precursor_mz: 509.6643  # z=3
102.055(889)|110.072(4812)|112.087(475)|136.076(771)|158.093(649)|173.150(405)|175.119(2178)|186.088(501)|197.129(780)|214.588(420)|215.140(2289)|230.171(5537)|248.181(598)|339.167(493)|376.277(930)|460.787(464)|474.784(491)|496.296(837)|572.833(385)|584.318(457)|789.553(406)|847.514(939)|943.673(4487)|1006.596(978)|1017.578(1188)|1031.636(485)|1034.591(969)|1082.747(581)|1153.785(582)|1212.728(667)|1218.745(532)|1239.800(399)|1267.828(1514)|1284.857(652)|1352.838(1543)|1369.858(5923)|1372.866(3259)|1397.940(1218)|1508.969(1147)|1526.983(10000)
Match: EINARPIK[TMT6plex]K[TMT6plex]
Chance of being right: 0.95
Modified residues: a TMT 6/10/11-plex tag on K8 and a TMT 6/10/11-plex tag on K9; Theoretical neutral mass: 1525.9710 Da; Mass error: +0.1 ppm; Intensity explained: 49%; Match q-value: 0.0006; Measured neutral mass: 1525.971 Da
Ion assignments:
102.055(889) = a1|110.072(4812) = ?|112.087(475) = immonium R-NH3|136.076(771) = ?|158.093(649) = ?|173.150(405) = ?|175.119(2178) = ?|186.088(501) = ?|197.129(780) = ?|214.588(420) = ?|215.140(2289) = a2|230.171(5537) = cleaved tag|248.181(598) = ?|339.167(493) = b3-H2O|376.277(930) = y1|460.787(464) = ?|474.784(491) = ?|496.296(837) = ?|572.833(385) = ?|584.318(457) = b5|789.553(406) = ?|847.514(939) = ?|943.673(4487) = y4|1006.596(978) = ?|1017.578(1188) = ?|1031.636(485) = ?|1034.591(969) = ?|1082.747(581) = y5-NH3|1153.785(582) = y6-NH3|1212.728(667) = ?|1218.745(532) = ?|1239.800(399) = ?|1267.828(1514) = y7-NH3|1284.857(652) = y7|1352.838(1543) = ?|1369.858(5923) = ?|1372.866(3259) = ?|1397.940(1218) = y8|1508.969(1147) = ?|1526.983(10000) = prec

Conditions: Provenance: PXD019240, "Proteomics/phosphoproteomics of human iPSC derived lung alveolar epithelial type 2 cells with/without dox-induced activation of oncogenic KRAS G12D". The sample material stems from Homo sapiens. Recorded for this sample: strain: iPSC line with NKX2-1 GFP and SFTPC tdTomato reporters; material: iPSC-derived alveolar epithelial type 2 cells; genotype: doxycycline-inducible KRAS G12D in AAVS1; extract: whole proteome; tmt mix: doxycycline vs vehicle. Digestion enzyme: trypsin. The instrument used was Q Exactive HF-X. Fragments with a clear isotope pattern were recalculated as singly charged ions.